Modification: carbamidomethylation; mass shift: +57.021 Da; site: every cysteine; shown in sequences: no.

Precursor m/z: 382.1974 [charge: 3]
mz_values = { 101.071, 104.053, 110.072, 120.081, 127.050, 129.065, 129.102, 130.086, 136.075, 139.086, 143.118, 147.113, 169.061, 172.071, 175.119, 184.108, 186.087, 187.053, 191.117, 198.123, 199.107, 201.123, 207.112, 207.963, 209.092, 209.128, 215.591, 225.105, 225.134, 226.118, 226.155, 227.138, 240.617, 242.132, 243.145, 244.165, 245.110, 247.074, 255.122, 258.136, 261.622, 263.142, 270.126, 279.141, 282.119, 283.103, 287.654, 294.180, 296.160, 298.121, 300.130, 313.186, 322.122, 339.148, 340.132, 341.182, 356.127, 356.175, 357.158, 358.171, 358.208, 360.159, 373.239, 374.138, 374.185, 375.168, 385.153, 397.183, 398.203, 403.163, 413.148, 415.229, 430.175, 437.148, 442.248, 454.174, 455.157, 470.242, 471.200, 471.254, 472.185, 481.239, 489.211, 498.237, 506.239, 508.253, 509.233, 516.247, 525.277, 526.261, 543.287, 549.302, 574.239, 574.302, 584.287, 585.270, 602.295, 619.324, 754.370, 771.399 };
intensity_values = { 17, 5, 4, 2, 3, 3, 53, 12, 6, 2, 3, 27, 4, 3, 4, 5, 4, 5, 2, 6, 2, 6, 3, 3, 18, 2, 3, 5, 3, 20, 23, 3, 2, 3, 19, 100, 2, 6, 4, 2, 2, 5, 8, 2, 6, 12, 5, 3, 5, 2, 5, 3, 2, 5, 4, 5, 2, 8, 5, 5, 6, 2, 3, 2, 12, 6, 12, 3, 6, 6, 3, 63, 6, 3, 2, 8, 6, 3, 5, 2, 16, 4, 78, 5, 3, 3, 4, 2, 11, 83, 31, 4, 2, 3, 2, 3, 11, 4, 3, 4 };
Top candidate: NKMDIQGNPK
Estimated probability: 99%
Mods: none; Elemental formula: C47H81N15O16S; Calculated mass: 1143.5706 Da; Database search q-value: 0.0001; Neutral mass: 1143.570 Da; Order taken from the database: N1-K2
Identified fragments:
immonium Q: 101.071
immonium M: 104.053
y1-H2O: 129.102
y1-NH3: 130.086
y1: 147.113
int GN: 172.071
int QG: 186.087
b2-H2O: 225.134
b2-NH3: 226.118
y2-H2O: 226.155
y2-NH3: 227.138
b2: 243.145
y2: 244.165
b4++: 245.110
int MD: 247.074
int QGN: 300.130
y3-NH3: 341.182
b3-H2O: 356.175
b3-NH3: 357.158
y3: 358.208
int MDI: 360.159
b3: 374.185
int KMD: 375.168
int QGNP: 397.183
y4-NH3: 398.203
y4: 415.229
b4-H2O: 471.200
b4-NH3: 472.185
b4: 489.211
y5-NH3: 526.261
y5: 543.287
a5: 574.302
b5-H2O: 584.287
b5-NH3: 585.270
b5: 602.295
y7-NH3: 754.370
y7: 771.399

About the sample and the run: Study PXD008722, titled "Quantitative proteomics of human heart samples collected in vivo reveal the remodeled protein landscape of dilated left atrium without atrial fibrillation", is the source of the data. Species: Homo sapiens. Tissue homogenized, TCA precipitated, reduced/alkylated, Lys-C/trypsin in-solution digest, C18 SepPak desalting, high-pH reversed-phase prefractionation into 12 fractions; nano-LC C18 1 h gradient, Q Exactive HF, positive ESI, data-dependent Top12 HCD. Sample details: material: right atrium biopsy; clinical group: mitral valve regurgitation; fraction: 3. Proteolysis: trypsin. These are HCD spectra.